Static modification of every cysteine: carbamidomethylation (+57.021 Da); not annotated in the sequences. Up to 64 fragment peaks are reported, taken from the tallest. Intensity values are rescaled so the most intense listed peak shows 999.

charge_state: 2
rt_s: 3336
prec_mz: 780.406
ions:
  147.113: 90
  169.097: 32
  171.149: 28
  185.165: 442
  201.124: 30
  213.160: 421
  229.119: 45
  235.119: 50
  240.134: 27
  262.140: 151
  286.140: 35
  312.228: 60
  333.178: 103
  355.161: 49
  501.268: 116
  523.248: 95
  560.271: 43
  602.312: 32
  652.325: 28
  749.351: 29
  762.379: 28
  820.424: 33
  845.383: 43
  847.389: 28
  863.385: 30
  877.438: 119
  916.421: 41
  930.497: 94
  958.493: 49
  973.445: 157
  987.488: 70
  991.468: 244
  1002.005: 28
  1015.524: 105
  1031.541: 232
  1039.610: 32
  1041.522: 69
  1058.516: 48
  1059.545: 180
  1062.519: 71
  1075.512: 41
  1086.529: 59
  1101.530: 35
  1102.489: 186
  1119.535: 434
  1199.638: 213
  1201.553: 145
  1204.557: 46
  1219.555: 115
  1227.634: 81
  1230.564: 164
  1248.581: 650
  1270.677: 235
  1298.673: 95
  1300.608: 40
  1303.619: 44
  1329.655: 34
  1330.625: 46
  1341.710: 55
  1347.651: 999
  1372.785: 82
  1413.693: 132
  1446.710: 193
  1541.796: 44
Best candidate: no confident match

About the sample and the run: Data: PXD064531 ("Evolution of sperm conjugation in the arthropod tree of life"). Sample details: organism: Cuerna striata; material: spermatostyles (pooled from several males); extract: SDS-PAGE gel slice, in-gel tryptic digest; fraction: gel slice 3. The proteins were cleaved with trypsin. The measurements were made on Orbitrap Fusion Lumos.